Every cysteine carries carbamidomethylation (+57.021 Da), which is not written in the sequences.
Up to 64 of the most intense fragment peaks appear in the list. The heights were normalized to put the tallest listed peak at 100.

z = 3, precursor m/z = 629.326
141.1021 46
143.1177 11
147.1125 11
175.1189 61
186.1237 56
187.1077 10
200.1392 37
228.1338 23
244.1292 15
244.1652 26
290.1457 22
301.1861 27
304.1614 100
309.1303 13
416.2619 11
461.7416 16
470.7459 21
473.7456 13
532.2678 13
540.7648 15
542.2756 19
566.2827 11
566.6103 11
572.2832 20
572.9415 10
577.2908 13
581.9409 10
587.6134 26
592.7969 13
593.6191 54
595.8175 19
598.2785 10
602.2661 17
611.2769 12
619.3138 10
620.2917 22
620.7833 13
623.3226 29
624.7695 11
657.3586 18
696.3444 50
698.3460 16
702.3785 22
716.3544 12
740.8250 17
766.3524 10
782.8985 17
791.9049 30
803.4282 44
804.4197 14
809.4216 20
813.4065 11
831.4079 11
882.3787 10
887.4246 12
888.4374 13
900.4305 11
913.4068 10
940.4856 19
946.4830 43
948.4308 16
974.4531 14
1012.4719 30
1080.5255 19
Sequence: QRPQADIHHTAVIDER - 0.99
Formula: C79H128N28O26; Calculated monoisotopic mass: 1884.9555 Da; Intensity explained: 41%; Bonds covered: 8 of 15; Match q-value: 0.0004
Peak annotations:
  175.1189 y1
  304.1614 y2
  461.7416 y8-H2O++
  470.7459 y8++
  473.7456 b8++
  532.2678 y4
  542.2756 b9++
  592.7969 b10++
  595.8175 y10++
  619.3138 b11-H2O++
  623.3226 parent-H2O+++
  696.3444 b6
  702.3785 y6
  782.8985 b14-H2O++
  791.9049 b14++
  803.4282 y7
  809.4216 b7
  940.4856 y8
  946.4830 b8

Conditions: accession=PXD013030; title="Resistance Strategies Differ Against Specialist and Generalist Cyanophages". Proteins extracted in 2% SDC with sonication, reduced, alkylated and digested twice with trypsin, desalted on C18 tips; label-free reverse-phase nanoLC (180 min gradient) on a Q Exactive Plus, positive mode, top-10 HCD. Conditions of this sample: organism: Synechococcus; treatment: cyanophage infection. Peptides were generated by digestion with trypsin. The experiment used HCD for fragmentation.